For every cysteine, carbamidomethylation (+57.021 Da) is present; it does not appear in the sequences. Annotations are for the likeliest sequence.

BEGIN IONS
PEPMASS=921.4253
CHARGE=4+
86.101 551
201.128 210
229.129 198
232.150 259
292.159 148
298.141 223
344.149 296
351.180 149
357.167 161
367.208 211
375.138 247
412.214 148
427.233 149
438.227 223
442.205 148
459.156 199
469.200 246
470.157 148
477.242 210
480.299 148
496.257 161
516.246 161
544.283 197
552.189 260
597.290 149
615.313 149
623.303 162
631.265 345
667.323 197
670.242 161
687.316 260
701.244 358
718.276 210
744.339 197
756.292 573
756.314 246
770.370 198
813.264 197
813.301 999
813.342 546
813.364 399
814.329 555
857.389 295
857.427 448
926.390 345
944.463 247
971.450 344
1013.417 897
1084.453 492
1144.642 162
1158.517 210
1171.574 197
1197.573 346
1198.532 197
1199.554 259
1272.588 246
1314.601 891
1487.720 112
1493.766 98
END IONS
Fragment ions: 375.14 is y3-NH3, 687.32 is b6, 744.34 is b7, 756.29 is y6, 813.30 is y7, 813.34 is y15-NH3 2+, 857.43 is b8, 926.39 is y8, 971.45 is b9, 1013.42 is y9, 1084.45 is y10, 1171.57 is a11, 1197.57 is y11, 1199.55 is b11, 1314.60 is b12
Proposed peptide: GVTEHYGINIDDIDLISANMENALASIGGFCCGR [90%]
Mods: only the fixed ones | Calculated mass: 3681.6862 Da | Precursor error: -3.8 ppm | Share of listed intensity explained: 42% | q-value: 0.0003 | Protein match: Serine palmitoyltransferase 1 (SPTLC1, O15269) | Location: 288-321 | Protein's organism: Homo sapiens | Neutral mass: 3681.672 Da

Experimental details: The specimen is from Homo sapiens. The sample: material: induced pluripotent stem cells; strain: 32R1-P32. The peptides come from proteins digested with trypsin. For these measurements the instrument was TripleTOF 5600.